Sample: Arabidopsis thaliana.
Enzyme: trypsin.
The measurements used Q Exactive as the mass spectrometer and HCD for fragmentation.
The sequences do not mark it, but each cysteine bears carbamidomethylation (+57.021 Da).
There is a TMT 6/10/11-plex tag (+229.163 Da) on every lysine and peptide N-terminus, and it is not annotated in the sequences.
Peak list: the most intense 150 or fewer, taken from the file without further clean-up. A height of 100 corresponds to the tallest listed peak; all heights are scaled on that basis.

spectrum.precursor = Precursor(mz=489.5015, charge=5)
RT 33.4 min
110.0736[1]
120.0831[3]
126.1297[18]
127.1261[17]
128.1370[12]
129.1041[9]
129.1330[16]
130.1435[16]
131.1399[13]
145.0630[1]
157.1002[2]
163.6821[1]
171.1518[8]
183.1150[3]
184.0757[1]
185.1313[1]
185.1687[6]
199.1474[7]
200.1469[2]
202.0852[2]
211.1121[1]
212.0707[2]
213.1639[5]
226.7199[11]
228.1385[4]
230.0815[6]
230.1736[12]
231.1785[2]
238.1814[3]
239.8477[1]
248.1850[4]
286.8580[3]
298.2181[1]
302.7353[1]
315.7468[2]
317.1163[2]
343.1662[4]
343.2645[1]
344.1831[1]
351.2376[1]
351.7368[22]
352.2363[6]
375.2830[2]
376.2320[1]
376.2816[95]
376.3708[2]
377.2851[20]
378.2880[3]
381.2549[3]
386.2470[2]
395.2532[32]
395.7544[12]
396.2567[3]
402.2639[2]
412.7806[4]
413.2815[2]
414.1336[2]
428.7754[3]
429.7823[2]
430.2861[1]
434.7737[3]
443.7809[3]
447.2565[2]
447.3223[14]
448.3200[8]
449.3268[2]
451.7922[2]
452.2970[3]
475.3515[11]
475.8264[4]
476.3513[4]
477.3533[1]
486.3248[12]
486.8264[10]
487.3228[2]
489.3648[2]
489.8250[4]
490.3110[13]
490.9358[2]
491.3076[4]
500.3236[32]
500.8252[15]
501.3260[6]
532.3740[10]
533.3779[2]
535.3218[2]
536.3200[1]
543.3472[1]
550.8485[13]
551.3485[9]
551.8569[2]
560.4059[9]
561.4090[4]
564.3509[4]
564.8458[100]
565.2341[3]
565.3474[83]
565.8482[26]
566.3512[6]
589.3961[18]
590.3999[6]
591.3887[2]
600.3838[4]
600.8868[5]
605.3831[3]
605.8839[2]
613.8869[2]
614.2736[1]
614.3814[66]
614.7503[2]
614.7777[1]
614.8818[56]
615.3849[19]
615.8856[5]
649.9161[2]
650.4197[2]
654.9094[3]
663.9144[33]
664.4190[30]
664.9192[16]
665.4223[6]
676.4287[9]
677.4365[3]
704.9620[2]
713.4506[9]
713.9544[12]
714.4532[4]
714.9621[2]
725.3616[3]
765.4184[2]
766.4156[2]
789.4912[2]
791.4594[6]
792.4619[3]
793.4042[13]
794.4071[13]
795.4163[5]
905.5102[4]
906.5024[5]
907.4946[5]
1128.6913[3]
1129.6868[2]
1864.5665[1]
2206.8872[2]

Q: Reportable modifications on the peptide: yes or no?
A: No.

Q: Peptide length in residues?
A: A total of 17 residues.

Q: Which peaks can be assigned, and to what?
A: 376.2816 [y1], 475.3515 [y2], 238.1814 [y2++], 532.3740 [y3], 589.3961 [y4], 676.4287 [y5], 791.4594 [y6], 905.5102 [y7], 351.7368 [b2++], 395.2532 [b3++], 443.7809 [b4++], 500.3236 [b5++], 1128.6913 [b6], 564.8458 [b6++], 614.3814 [b7++], 663.9144 [b8++], 713.4506 [b9++], 386.2470 [b3-H2O++], 434.7737 [b4-H2O++], 654.9094 [b8-H2O++], 129.1041 [internal GV-CO], 145.0630 [internal SG], 157.1002 [internal GV], 171.1518 [internal VV-CO], 184.0757 [internal SGG-H2O], 185.1687 [internal VL-CO], 199.1474 [internal VV], 200.1469 [internal LN-CO], 202.0852 [internal SGG], 213.1639 [internal VL], 228.1385 [internal LN], 230.0815 [internal ND], 298.2181 [internal VVV], 317.1163 [internal NDS], 343.1662 [internal LND], 230.1736 [cleaved tag], 126.1297 [reporter], 127.1261 [reporter], 128.1370 [reporter], 129.1330 [reporter], 130.1435 [reporter], 131.1399 [reporter], 231.1785 [cleaved tag 13C], 352.2363 [b2++ 13C], 377.2851 [y1 13C], 378.2880 [y1 13C2], 395.7544 [b3++ 13C], 396.2567 [b3++ 13C2], 476.3513 [y2 13C], 477.3533 [y2 13C2], 500.8252 [b5++ 13C], 501.3260 [b5++ 13C2], 533.3779 [y3 13C], 565.3474 [b6++ 13C], 565.8482 [b6++ 13C2], 566.3512 [b6++ 13C3], 590.3999 [y4 13C], 614.8818 [b7++ 13C], 615.3849 [b7++ 13C2], 615.8856 [b7++ 13C3], 664.4190 [b8++ 13C], 664.9192 [b8++ 13C2], 665.4223 [b8++ 13C3], 677.4365 [y5 13C], 713.9544 [b9++ 13C], 714.4532 [b9++ 13C2], 714.9621 [b9++ 13C3], 792.4619 [y6 13C], 1129.6868 [b6 13C]

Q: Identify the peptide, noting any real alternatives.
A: KDSPLEVVVLNDSGGVK
Confidence: 0.99
Other candidates: n/a